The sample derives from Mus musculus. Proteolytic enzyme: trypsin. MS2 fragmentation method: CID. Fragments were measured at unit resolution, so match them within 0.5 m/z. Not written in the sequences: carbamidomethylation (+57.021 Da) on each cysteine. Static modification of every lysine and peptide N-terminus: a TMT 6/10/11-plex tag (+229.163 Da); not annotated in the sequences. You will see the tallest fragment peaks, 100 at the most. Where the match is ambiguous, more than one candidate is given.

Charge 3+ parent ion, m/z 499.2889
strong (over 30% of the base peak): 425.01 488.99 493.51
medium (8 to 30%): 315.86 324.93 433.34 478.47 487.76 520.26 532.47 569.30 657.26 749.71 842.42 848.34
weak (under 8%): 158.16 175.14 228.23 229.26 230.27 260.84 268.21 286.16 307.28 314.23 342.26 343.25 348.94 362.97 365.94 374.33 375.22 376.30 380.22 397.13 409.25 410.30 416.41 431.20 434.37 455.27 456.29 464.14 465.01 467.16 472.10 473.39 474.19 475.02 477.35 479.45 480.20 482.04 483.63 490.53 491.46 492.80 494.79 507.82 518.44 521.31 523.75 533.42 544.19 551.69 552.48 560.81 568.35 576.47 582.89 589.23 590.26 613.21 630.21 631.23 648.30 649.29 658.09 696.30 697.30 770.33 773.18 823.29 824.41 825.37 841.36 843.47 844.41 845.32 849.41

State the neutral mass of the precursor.
Multiplying (m/z − 1.00728) by 3 gives a neutral mass of 1494.845 Da.

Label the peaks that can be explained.
376.30: y1 +K
433.34: y2 +G
520.26: y3 +S
648.30: y4 +Q
324.93: y4(2+)
374.33: y5(2+) +V
343.25: b1 +I
848.34: b5
425.01: b5(2+)
488.99: b6(2+) +Q
532.47: b7(2+) +S
315.86: y4-H2O(2+)
493.51: precursor-H2O(3+)
434.37: y2 iso1
521.31: y3 iso1
649.29: y4 iso1
849.41: b5 iso1

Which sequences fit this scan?
IYDQVQSGK [0.99]

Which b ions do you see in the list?
b1, b5, b6 and b7.

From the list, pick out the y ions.
y1, y2, y3, y4 and y5.